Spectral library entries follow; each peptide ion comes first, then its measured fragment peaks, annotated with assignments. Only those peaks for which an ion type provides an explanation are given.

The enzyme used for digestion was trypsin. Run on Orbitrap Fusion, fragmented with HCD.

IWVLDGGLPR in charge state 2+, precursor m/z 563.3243
158.093=0.05 = y1-17
159.092=0.15 = imm(W)
175.119=0.10 = y1
211.145=0.03 = internal LP
255.145=0.24 = y2-17
258.160=0.10 = internal WV-28
272.175=0.52 = y2
286.155=0.07 = internal WV
300.171=0.72 = b2
343.162=0.04 = internal LDGG
399.241=0.07 = b3
442.277=0.04 = y4
499.299=0.72 = y5
614.326=0.39 = y6
727.410=0.71 = y7
826.477=1.00 = y8
1012.558=0.12 = y9
Reliability: confident